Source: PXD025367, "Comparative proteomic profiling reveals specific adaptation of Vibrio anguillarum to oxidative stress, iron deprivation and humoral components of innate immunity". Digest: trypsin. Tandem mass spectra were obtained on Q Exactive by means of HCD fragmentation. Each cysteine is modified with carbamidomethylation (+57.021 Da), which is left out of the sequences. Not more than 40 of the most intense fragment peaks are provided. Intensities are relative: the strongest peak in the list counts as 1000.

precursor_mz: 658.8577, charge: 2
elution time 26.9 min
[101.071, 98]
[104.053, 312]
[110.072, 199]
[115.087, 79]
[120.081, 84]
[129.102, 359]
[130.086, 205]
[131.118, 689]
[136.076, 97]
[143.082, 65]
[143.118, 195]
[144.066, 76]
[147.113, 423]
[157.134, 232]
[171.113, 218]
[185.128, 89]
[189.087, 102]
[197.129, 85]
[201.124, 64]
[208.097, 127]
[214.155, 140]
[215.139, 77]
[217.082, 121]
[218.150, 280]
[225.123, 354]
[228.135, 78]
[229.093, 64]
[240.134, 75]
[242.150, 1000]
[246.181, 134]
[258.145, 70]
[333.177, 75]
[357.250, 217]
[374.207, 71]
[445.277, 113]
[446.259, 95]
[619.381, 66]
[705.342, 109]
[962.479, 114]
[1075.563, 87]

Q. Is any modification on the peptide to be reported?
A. No.

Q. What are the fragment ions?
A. b2 (242.150), y1 (147.113), y1-H2O (129.102), b2-NH3 (225.123), y2 (218.150), IG internal (171.113), y1-NH3 (130.086), IG-CO internal (143.118), a2 (214.155), y10 (962.479), y7 (705.342), immonium Q (101.071), y4 (446.259), y11 (1075.563), y3 (333.177), IGS-H2O internal (240.134), IGS internal (258.145), y2-NH3 (201.124)

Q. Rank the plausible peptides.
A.
1) LQIGSLGSDLDAK [0.99]

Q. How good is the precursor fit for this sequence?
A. By calculation the m/z is 658.8564, which means an error of +1.9 ppm.